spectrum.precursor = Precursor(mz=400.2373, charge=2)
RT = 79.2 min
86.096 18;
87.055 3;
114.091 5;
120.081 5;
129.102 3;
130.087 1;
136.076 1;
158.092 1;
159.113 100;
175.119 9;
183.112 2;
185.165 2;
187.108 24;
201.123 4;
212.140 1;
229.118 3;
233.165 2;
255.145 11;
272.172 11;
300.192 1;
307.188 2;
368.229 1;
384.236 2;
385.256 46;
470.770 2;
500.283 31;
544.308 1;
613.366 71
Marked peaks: y1 +R at 175.119, y2 +P at 272.172, y3 +L at 385.256, y4 +D at 500.283, y5 +L at 613.366, y5(2+) at 307.188, b2 +SV at 187.108, b3 +L at 300.192, y1-NH3 at 158.092, y2-NH3 at 255.145, y3-NH3 at 368.229, a2 at 159.113, internal LD-CO at 201.123, internal LD at 229.118, L/I immonium at 86.096
Match: SVLDLPR (99%)
Mods: none
Error: +0.1 ppm
Matched intensity: 92%
Bonds covered: 5 of 6
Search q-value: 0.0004
Protein match: Methionyl-tRNA formyltransferase (fmt, A0A3E2VGL3)
Protein positions: 94-100
Taxon: Enterocloster citroniae
Measured neutral mass: 798.460 Da
Residues the ladder does not order: S1-V2

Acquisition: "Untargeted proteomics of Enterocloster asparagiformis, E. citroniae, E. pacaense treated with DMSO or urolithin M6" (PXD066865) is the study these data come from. The sample: material: cell lysate; treatment: vehicle (DMSO); time: 4 h. Digestion protease: trypsin. The experiment used Orbitrap Fusion as its mass spectrometer.